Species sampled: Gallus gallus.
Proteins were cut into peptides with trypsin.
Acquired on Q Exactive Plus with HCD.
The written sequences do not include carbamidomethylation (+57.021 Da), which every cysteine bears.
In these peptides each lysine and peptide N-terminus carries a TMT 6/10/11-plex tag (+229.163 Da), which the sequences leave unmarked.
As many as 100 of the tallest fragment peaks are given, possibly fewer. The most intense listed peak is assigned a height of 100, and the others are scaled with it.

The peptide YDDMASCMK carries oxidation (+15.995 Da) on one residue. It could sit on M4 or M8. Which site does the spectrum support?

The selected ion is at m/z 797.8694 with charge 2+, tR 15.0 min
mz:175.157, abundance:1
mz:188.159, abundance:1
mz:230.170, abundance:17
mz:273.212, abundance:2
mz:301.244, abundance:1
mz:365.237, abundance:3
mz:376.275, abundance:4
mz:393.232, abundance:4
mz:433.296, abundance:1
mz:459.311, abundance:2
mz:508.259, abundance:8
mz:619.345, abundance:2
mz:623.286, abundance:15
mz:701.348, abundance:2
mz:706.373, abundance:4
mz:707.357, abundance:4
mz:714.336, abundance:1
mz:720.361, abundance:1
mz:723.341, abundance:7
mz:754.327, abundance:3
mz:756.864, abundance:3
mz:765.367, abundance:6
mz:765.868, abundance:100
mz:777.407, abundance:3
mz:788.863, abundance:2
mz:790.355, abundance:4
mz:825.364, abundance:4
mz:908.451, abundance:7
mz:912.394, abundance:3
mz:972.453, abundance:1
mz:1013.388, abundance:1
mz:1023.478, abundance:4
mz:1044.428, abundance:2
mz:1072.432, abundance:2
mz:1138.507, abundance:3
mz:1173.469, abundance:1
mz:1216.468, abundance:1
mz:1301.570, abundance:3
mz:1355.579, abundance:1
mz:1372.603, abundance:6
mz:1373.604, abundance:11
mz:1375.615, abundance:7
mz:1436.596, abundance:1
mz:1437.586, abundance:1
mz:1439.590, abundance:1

A fit to b4 at 754.327, b5 at 825.364 and b6 at 912.394 is obtained with M8 and not with M4. M8 is the site: YDDMASCM(ox)K.

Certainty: 99%
Assigned peaks:
mz,ion
376.275,y1
972.453,y6
393.232,b1
508.259,b2
623.286,b3
754.327,b4
825.364,b5
912.394,b6
1072.432,b7
459.311,y2-CH4SO
619.345,y3-CH4SO
706.373,y4-CH4SO
777.407,y5-CH4SO
908.451,y6-CH4SO
1023.478,y7-CH4SO
1138.507,y8-CH4SO
365.237,a1
1044.428,a7
765.868,precursor-CH4SO++
788.863,precursor-H2O++
230.170,intact tag